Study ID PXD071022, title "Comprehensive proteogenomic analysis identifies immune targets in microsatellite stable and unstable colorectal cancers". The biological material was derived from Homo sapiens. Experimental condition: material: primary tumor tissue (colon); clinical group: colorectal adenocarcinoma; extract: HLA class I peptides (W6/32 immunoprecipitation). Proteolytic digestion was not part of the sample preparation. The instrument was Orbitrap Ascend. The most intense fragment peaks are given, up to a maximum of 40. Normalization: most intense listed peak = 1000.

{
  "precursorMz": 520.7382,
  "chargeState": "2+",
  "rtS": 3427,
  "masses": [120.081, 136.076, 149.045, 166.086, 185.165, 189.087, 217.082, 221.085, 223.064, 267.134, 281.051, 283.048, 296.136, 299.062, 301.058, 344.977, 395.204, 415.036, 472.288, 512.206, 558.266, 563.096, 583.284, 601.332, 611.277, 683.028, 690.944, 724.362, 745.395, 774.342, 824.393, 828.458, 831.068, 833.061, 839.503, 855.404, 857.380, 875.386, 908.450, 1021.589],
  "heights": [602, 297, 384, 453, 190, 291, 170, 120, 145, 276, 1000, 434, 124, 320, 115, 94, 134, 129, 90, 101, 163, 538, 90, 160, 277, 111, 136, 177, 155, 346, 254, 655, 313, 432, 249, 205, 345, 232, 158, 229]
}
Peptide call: SETGHVYTF 95%
Modifications: none
Chemical formula: C47H65N11O16
Calculated monoisotopic mass: 1039.4611 Da
Matched intensity: 37%
Bonds covered: 5 of 8
Protein: Serum response factor (SRF, P11831)
Protein positions: 189-197
Organism: Homo sapiens
Residues the ladder does not order: S1-E2, T3-H5
Annotated peaks:
F immonium: 120.081
Y immonium: 136.076
y(1): 166.086
a(2): 189.087
b(2): 217.082
y(2): 267.134
internal TGH: 296.136
internal TGHV: 395.204
b(5): 512.206
a(6): 583.284
b(6): 611.277
b(7): 774.342
y(7): 824.393
b(8)-H2O: 857.380
b(8): 875.386